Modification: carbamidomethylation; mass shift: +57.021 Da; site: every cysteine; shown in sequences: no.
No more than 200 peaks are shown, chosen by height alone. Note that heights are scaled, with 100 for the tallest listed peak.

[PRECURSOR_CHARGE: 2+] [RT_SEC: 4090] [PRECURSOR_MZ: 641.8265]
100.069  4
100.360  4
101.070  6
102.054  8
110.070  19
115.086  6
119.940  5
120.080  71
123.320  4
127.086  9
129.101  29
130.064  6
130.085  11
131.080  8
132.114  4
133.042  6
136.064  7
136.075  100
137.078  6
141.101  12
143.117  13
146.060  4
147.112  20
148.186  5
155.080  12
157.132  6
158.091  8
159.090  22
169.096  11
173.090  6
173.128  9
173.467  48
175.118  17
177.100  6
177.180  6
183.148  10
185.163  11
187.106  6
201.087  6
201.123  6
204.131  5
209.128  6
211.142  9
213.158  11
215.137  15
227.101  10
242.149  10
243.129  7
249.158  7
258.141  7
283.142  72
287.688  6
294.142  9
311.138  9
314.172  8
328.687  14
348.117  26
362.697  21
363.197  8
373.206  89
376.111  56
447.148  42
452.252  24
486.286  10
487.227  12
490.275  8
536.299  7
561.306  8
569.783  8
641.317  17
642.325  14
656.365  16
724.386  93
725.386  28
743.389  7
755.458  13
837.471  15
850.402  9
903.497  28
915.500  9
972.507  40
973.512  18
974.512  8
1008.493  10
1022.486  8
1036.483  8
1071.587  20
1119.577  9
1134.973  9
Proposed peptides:
  YFGCGLVIPEK: 99%
Modifications: only the fixed ones; Chemical formula: C60H91N13O16S; Calculated mass: 1281.6427 Da; Matched intensity: 37%; Residues whose order the peaks leave open: G5-V7, P9-E10
Peak annotations: imm. Y (136.075); y(3) (373.206); a(2) (283.142); imm. F (120.080); y(9) (972.507); y(1)-H2O (129.101); y(1) (147.112); y(9) 13C (973.512); y(7) (755.458); y(1)-NH3 (130.085); y(4) (486.286); y(10) (1119.577); b(2) (311.138); y(8) (915.500); imm. E (102.054); y(9) 13C2 (974.512); y(2)-H2O (258.141); imm. Y 13C (137.078); imm. C(cam) (133.042)

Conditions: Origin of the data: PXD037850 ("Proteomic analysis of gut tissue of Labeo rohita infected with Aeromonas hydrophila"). Species: Labeo rohita. Conditions of this sample: material: intestine tissue; treatment: vehicle (PBS injection); time: 48 hours post infection. Peptides were generated by digestion with trypsin. Fragmentation by HCD; spectra measured on Orbitrap Fusion.